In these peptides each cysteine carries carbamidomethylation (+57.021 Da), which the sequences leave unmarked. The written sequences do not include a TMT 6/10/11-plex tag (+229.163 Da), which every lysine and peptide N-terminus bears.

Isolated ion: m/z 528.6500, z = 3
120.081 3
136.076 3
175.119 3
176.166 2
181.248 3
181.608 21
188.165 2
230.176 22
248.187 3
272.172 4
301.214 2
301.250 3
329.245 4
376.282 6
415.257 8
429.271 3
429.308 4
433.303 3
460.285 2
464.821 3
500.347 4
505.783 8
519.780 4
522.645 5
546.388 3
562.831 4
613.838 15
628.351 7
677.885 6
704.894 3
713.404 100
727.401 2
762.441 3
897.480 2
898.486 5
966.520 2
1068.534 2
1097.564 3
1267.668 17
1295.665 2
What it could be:
* VMLLGSGELGK with a sodium ion in place of a proton (+21.982 Da) (unlocalised)	40%
Interpreted peaks: {"376.282": "y1", "433.303": "y2", "546.388": "y3", "898.486": "y7", "562.831": "y9++", "628.351": "y10++", "329.245": "b1", "460.285": "b2", "301.250": "a1", "522.645": "prec-H2O+++"}

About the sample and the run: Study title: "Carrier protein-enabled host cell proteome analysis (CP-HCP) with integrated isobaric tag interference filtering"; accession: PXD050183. The origin of the sample is Escherichia coli. Conditions of this sample: strain: DH5-alpha; material: cell lysate digest; medium: LB broth. The digestion used trypsin. Acquisition: HCD on Orbitrap Fusion.